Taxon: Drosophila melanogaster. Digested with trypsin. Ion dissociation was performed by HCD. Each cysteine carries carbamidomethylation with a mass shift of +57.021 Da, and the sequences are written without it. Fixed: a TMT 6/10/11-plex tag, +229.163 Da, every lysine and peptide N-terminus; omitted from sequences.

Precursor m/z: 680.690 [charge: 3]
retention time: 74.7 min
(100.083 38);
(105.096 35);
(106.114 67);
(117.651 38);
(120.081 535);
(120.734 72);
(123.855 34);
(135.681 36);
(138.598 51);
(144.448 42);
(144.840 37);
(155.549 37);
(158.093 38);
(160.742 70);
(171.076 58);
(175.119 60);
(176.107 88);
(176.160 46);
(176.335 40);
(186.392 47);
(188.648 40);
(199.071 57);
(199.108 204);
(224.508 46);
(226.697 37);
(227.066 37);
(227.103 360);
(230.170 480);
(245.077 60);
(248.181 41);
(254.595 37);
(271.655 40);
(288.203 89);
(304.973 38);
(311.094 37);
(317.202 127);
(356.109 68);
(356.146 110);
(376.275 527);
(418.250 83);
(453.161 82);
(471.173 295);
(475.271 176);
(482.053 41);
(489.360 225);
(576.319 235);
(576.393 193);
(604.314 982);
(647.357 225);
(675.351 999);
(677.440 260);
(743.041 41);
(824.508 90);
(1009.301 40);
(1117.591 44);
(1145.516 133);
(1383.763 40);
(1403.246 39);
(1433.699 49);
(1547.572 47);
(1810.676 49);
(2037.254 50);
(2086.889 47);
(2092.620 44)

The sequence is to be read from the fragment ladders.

The precursor's neutral mass is 2039.048 Da, given m/z 680.690 and charge 3+.

y ions in order from the C-terminus, measured from water plus a proton (19.018):
y1 376.275: +357.257 = K(+229.16)
y2 489.360: +113.085 = L/I
y3 576.393: +87.033 = S
y4 677.440: +101.047 = T
y5 824.508: +147.068 = F
Spacing between the final y ion and MH+: 1215.55 = an unresolved gap

b ions in order from the N-terminus, measured from a proton (1.007):
b1 317.202: +316.195 = S with the terminal +229.16
b2 418.250: +101.048 = T
b3 475.271: +57.021 = G
b4 604.314: +129.043 = E
b5 675.351: +71.037 = A
b ion 1145.516: +470.165 = an unresolved gap

Given the precursor mass, the b ion at 1145.516 and the y ion at 824.508 break bonds that are 71.04 apart: A

So far the sequence reads STGEA<470.165>AFTSLK, with masses in place of the unread parts. L is written for L/I.

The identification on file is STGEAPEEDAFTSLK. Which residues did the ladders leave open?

Gap 470.165 -> PEED (470.165)
Total: 2039.046 Da calculated, 2039.048 Da from the precursor.

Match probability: 99%
Peak identities: 376.275 y1+, 489.360 y2+, 576.393 y3+, 677.440 y4+, 824.508 y5+, 317.202 b1+, 418.250 b2+, 475.271 b3+, 604.314 b4+, 675.351 b5+, 1145.516 b9+, 576.319 a4+, 647.357 a5+, 199.108 int. PE-CO, 227.066 int. ED-H2O, 227.103 int. PE, 245.077 int. ED, 356.146 int. PEE, 471.173 int. PEED, 120.081 immonium F, 230.170 tag ion